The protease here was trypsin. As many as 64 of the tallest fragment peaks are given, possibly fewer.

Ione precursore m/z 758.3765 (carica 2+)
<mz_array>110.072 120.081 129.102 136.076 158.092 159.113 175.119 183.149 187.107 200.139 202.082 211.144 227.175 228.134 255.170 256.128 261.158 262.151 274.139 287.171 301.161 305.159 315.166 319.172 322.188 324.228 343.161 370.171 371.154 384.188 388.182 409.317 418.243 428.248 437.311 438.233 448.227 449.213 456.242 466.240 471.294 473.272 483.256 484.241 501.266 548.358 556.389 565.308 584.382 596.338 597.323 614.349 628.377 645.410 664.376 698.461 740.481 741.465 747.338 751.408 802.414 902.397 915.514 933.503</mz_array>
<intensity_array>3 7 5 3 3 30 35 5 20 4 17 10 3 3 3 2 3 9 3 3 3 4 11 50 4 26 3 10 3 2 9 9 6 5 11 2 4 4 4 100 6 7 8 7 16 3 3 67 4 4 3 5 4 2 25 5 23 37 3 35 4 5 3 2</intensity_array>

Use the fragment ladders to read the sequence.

Precursor m/z 758.3765 at 2+ works out to 1514.738 Da neutral mass.

y ladder, starting at 19.018 for water plus a proton, read from the C-terminus:
y1 175.119: +156.101 = R
y2 262.151: +87.032 = S
y3 319.172: +57.021 = G
y4 466.240: +147.068 = F
y5 565.308: +99.068 = V
y6 664.376: +99.068 = V
y7 751.408: +87.032 = S
y8 902.397: +150.989 = C(+47.98)
Last y ion to MH+: 613.35 = an unassigned stretch

b ions read from the N-terminal end; the starting point is a proton (1.007):
b2 187.107: +186.100 = a gap consistent with S + V
b3 274.139: +87.032 = S
b4 388.182: +114.043 = N
b5 501.266: +113.084 = L/I
b6 614.349: +113.083 = L/I

Putting the steps together: [186.100]SNLLC(triox)SVVFGSR. This is not a full sequence. Each L may be isoleucine.

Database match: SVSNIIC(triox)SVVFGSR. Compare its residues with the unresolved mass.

186.100 Da is SV, whose residues add up to 186.100.
Total: 1514.740 Da calculated, 1514.738 Da from the precursor.

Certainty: strong
Assignments:
- F immonium, 120.081
- y1-NH3, 158.092
- a2, 159.113
- y1, 175.119
- b2, 187.107
- int. NI-CO, 200.139
- int. SN, 202.082
- int. II, 227.175
- int. NI, 228.134
- b3-H2O, 256.128
- y2, 262.151
- b3, 274.139
- y3-H2O, 301.161
- int. SNI, 315.166
- y3, 319.172
- b4-H2O, 370.171
- b4-NH3, 371.154
- b4, 388.182
- int. SNII, 428.248
- y4-H2O, 448.227
- y4-NH3, 449.213
- y4, 466.240
- a5, 473.272
- b5-H2O, 483.256
- b5-NH3, 484.241
- b5, 501.266
- y5, 565.308
- b6-H2O, 596.338
- b6-NH3, 597.323
- b6, 614.349
- y6, 664.376
- b7-H2O, 747.338
- y7, 751.408
- y8, 902.397